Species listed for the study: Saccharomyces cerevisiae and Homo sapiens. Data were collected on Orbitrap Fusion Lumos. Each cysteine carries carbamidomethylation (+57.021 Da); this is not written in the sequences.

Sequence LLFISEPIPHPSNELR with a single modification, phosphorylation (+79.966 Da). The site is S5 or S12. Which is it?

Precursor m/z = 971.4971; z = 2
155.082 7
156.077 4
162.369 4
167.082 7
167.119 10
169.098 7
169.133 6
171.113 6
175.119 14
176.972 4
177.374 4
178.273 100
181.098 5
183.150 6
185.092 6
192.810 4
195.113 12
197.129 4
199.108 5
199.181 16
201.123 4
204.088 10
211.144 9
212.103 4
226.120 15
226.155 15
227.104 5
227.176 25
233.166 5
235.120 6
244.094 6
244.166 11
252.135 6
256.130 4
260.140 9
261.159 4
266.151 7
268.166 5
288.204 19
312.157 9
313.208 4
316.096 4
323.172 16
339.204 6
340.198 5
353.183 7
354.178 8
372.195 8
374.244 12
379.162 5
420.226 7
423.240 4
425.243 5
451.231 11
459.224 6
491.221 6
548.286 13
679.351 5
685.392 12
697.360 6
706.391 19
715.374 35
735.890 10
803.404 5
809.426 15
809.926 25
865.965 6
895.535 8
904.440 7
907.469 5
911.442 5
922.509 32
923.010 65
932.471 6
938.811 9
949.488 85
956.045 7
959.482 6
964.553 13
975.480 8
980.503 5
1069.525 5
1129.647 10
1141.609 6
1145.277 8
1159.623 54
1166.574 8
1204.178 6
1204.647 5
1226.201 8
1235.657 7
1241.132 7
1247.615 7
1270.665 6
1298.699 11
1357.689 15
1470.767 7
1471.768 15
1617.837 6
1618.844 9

Looking at y6 at 715.374, y8 at 949.488 and y10 at 1159.623, the match is with S5, not with S12. S5 is the site: LLFIS[Phospho]EPIPHPSNELR.

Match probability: 0.99
Annotated peaks: 175.12 [y1 +R], 288.20 [y2 +L], 715.37 [y6], 949.49 [y8 +PH], 1159.62 [y10 +PI], 227.18 [b2 +LL], 374.24 [b3 +F], 697.36 [y6-H2O], 1141.61 [y10-H2O], 1270.67 [y11-H2O], 1357.69 [y12-H3PO4], 679.35 [y12-H3PO4++], 1470.77 [y13-H3PO4], 735.89 [y13-H3PO4++], 1617.84 [y14-H3PO4], 809.43 [y14-H3PO4++], 865.97 [y15-H3PO4++], 685.39 [b6-H3PO4], 895.54 [b8-H3PO4], 1129.65 [b10-H3PO4], 199.18 [a2], 922.51 [prec-H3PO4++], 809.93 [y14-H3PO4++ isotope], 923.01 [prec-H3PO4++ isotope], 1618.84 [y14-H3PO4 isotope]